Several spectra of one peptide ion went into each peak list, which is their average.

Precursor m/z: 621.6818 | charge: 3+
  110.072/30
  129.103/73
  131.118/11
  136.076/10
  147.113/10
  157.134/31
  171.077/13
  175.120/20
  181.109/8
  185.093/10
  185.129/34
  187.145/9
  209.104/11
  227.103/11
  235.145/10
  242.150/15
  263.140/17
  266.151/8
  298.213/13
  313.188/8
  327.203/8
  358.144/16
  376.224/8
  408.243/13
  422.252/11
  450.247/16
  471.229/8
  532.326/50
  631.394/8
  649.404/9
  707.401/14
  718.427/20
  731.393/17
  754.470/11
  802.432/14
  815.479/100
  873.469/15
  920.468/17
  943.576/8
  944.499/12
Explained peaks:
ion	m/z
y1	175.120
y4	532.326
y5	631.394
y6	718.427
y7	815.479
y7++	408.243
y8	943.576
y12++	707.401
b2	242.150
b3	313.188
b4	450.247
b8	920.468
a4	422.252
int. AH-CO	181.109
int. PS	185.093
int. AH	209.104
int. PE	227.103
int. PEM	358.144
int. PEML	471.229
imm(H)	110.072
Best hit: LQAHPEMLKPSVPLFR
Confidence: 99%
Mods: none
Chemical formula: C86H139N23O21S
Monoisotopic mass: 1862.0237 Da
Share of listed intensity explained: 54%
Order not fixed by the main ion series: L1-Q2, P5-L8, P13-F15

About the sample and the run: Taxonomy: Escherichia coli. Fragmentation was carried out by HCD.